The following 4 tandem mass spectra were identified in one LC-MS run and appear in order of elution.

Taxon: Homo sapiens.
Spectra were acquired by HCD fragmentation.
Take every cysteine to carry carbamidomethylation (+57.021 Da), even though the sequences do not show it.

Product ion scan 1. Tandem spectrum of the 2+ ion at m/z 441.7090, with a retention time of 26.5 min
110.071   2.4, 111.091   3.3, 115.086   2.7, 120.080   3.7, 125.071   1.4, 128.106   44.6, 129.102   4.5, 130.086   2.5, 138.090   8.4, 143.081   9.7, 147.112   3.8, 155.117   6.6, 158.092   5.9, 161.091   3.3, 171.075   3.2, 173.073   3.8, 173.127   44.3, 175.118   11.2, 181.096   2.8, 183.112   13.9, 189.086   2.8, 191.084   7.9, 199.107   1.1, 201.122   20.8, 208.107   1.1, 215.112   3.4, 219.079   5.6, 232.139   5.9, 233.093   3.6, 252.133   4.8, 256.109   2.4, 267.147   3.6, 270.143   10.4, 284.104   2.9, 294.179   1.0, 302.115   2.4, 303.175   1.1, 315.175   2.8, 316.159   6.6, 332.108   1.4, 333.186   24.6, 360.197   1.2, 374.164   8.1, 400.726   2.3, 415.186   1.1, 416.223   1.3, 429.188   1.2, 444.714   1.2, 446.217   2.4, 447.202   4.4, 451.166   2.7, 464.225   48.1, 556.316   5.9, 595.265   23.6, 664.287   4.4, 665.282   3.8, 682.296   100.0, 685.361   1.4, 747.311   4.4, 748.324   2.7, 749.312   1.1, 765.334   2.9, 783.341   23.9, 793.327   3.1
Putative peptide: VTSMMTGR
Est. probability: 99%
Formula: C34H63N11O12S2; Precursor mass error: -7.3 ppm; Source protein: Retrotransposon-derived protein PEG10 (PEG10, Q86TG7); Species: Homo sapiens; Residues the ladder does not order: none
Interpreted peaks: 175.118 (y1); 232.139 (y2); 333.186 (y3); 464.225 (y4); 595.265 (y5); 682.296 (y6); 783.341 (y7); 201.122 (b2); 158.092 (y1-NH3); 215.112 (y2-NH3); 315.175 (y3-H2O); 316.159 (y3-NH3); 446.217 (y4-H2O); 447.202 (y4-NH3); 664.287 (y6-H2O); 765.334 (y7-H2O); 183.112 (b2-H2O); 270.143 (b3-H2O); 173.127 (a2); 161.091 (TS-CO internal); 171.075 (TS-H2O internal); 189.086 (TS internal); 191.084 (SM-CO internal); 219.079 (SM internal); 233.093 (MT internal); 451.166 (TSMM internal)

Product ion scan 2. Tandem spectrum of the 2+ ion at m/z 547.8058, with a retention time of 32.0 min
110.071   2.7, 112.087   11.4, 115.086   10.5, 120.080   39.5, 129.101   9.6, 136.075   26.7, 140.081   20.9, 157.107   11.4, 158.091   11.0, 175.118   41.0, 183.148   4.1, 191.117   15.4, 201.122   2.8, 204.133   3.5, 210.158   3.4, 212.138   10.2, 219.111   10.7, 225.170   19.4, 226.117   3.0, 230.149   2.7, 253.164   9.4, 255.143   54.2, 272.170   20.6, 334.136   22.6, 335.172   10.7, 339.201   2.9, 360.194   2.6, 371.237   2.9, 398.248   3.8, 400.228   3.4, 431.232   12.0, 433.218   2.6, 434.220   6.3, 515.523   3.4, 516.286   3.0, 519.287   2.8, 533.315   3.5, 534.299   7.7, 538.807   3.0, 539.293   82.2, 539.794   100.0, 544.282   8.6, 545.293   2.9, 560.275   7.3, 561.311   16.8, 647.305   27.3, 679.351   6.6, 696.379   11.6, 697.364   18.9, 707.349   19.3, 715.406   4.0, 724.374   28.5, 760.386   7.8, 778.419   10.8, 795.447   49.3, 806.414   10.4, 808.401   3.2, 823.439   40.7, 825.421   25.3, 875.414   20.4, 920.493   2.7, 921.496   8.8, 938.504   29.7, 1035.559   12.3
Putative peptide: RLQYYVPR
Est. probability: 99%
Formula: C51H79N15O12; Precursor mass error: -5.7 ppm; Source protein: Ubiquitin carboxyl-terminal hydrolase 9X (USP9X, Q93008); Species: Homo sapiens; Residues the ladder does not order: none
Interpreted peaks: 175.118 (y1); 272.170 (y2); 371.237 (y3); 534.299 (y4); 697.364 (y5); 825.421 (y6); 938.504 (y7); 398.248 (b3); 561.311 (b4); 724.374 (b5); 823.439 (b6); 920.493 (b7); 157.107 (y1-H2O); 158.091 (y1-NH3); 255.143 (y2-NH3); 516.286 (y4-H2O); 808.401 (y6-NH3); 253.164 (b2-NH3); 544.282 (b4-NH3); 707.349 (b5-NH3); 806.414 (b6-NH3); 533.315 (a4); 696.379 (a5); 795.447 (a6); 539.293 (precursor-NH3^2+); 112.087 (imm R-NH3); 136.075 (imm Y); 539.794 (precursor-NH3^2+ isotope)

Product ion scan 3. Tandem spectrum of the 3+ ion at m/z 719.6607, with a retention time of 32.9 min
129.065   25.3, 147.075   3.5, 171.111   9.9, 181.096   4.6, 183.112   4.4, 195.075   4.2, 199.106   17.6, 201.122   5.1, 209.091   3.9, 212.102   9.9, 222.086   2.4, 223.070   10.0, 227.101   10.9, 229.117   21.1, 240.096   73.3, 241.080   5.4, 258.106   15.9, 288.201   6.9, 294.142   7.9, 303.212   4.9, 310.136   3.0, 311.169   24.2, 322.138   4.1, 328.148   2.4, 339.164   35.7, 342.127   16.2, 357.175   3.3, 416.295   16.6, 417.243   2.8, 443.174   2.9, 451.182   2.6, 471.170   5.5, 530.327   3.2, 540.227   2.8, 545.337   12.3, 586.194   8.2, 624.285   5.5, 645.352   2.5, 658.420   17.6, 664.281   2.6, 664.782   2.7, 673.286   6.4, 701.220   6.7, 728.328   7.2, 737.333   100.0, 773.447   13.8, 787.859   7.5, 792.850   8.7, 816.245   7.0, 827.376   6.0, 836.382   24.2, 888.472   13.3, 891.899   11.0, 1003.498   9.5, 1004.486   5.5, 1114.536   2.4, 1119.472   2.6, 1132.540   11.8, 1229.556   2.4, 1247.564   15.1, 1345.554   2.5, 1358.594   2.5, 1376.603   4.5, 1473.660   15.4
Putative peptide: EQVEPTPEDEDDDIELRGA
Est. probability: 90%
Formula: C88H137N23O40; Precursor mass error: +9.7 ppm; Source protein: Retrotransposon-derived protein PEG10 (PEG10, Q86TG7); Species: Homo sapiens; Residues the ladder does not order: E1-Q2, D12-R17, G18-A19
Interpreted peaks: 147.075 (y2); 888.472 (y8); 1003.498 (y9); 1132.540 (y10); 1247.564 (y11); 624.285 (y11^2+); 1376.603 (y12); 1473.660 (y13); 737.333 (y13^2+); 787.859 (y14^2+); 836.382 (y15^2+); 258.106 (b2); 357.175 (b3); 1114.536 (y10-H2O); 1229.556 (y11-H2O); 1358.594 (y12-H2O); 728.328 (y13-H2O^2+); 827.376 (y15-H2O^2+); 891.899 (y16-H2O^2+); 240.096 (b2-H2O); 241.080 (b2-NH3); 339.164 (b3-H2O)

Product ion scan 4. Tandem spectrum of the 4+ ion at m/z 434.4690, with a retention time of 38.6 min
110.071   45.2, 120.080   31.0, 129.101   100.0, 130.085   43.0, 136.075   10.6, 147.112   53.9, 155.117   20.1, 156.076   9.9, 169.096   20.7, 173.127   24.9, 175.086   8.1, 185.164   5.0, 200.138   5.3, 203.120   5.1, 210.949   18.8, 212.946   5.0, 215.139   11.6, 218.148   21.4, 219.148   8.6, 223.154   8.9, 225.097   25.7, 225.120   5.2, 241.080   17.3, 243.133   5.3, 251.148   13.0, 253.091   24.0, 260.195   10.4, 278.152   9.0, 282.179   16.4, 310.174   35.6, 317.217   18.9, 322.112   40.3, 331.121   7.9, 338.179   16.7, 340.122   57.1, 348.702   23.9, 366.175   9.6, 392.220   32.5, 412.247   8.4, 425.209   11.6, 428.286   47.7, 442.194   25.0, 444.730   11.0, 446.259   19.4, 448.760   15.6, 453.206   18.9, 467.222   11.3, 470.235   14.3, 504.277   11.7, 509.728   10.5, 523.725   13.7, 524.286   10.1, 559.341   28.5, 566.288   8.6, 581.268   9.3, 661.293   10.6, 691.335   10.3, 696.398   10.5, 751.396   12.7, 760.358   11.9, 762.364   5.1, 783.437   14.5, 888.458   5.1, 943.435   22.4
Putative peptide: SDHIQEELSHLEVAK
Est. probability: 99%
Formula: C74H119N21O27; Precursor mass error: -6.6 ppm; Source protein: Retrotransposon-derived protein PEG10 (PEG10, Q86TG7); Species: Homo sapiens; Residues the ladder does not order: S1-H3
Interpreted peaks: 147.112 (y1); 218.148 (y2); 317.217 (y3); 446.259 (y4); 559.341 (y5); 696.398 (y6); 348.702 (y6^2+); 783.437 (y7); 392.220 (y7^2+); 448.760 (y8^2+); 340.122 (b3); 453.206 (b4); 581.268 (b5); 129.101 (y1-H2O); 130.085 (y1-NH3); 200.138 (y2-H2O); 504.277 (y9-H2O^2+); 322.112 (b3-H2O); 425.209 (a4); 338.179 (LSH internal); 366.175 (DHI internal); 467.222 (ELSH internal); 110.071 (imm H)